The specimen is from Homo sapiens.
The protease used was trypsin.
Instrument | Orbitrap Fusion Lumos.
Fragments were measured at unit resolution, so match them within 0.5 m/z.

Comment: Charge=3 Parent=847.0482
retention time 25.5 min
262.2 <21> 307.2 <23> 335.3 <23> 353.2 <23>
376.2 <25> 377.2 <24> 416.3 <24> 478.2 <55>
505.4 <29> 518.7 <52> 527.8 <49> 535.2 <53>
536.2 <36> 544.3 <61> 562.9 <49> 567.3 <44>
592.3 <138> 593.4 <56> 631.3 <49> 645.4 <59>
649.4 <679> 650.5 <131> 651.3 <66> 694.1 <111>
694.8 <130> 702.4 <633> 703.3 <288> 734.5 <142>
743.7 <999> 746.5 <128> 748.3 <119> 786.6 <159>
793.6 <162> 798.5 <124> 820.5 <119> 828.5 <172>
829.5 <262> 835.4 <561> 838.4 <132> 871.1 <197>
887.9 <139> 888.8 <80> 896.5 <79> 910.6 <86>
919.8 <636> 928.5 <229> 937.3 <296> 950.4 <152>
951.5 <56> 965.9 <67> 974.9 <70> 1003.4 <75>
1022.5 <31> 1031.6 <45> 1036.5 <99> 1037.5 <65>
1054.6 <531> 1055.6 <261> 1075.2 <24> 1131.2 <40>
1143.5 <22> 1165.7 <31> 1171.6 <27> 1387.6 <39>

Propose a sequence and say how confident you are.
  [TMT6plex]-WQGTPGPTPGS[Phospho]DVDSVGGGSESR	95%

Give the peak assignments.
y2 = 262.2, b1 = 416.3, y4 = 478.2, y5 = 535.2, b2 = 544.3, y6 = 592.3, y6 M+1 = 593.4, y7-H2O = 631.3, y7 = 649.4, y7 M+1 = 650.5, y14++ = 694.8, b4 = 702.4, b4 M+1 = 703.3, y15-H2O++ = 734.5, y15++ = 743.7, b13-H3PO4++ = 746.5, y8 = 748.3, b13-H2O++ = 786.6, a6 = 828.5, y9 = 835.4, b6-H2O = 838.4, y18++ = 871.1, b15++ = 896.5, y19-H2O++ = 910.6, y19++ = 919.8, y10 = 950.4, y10 M+1 = 951.5, b19-H2O++ = 1022.5, b19++ = 1031.6, b8-H2O = 1036.5, b8 = 1054.6, b8 M+1 = 1055.6, y15-H3PO4 = 1387.6

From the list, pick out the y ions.
y2, y4, y5, y6, y7, y8, y9, y10, y14, y15, y18 and y19.

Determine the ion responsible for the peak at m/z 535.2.
At m/z 535.2: y5, corresponding to the last 5 residues (GSESR), charge 1+.

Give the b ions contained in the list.
b1, b2, b4, b8, b15 and b19.

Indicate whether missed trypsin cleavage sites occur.
None.